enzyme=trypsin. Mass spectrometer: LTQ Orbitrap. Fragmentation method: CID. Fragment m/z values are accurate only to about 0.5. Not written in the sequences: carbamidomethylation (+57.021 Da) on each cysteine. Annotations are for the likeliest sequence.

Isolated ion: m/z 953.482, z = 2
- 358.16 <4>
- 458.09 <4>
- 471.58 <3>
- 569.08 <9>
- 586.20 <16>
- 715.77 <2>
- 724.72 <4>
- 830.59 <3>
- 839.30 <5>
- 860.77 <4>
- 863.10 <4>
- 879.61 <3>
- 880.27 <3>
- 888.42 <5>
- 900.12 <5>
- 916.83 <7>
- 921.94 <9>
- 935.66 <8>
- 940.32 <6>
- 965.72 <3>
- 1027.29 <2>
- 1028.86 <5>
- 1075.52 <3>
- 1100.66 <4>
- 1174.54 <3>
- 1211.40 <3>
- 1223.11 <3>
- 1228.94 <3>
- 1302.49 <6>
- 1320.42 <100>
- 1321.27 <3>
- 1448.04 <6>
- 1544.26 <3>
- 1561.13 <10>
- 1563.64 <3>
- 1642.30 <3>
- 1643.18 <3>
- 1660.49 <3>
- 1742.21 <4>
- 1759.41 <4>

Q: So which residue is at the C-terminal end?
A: K, lysine.

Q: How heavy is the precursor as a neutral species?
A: Mass (neutral) 1904.949 Da, computed as (m/z − 1.00728) × 2.

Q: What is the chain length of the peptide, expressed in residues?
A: Residues: 17.

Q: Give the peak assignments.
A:
m/z 888.42: y8
m/z 1320.42: y12
m/z 724.72: y13^2 +Q
m/z 1563.64: y14 +D
m/z 839.30: y15^2 +N
m/z 586.20: b5
m/z 1660.49: b15
m/z 1302.49: y12-H2O
m/z 569.08: b5-NH3
m/z 900.12: b8-NH3
m/z 1321.27: y12 13C

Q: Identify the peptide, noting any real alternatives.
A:
  DLNDQPSFTEVSDIVVK | 99%

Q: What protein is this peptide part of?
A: ATP synthase gamma chain (atpG, A0A2T5IN58), residues 156 to 172.

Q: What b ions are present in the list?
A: b5 and b15.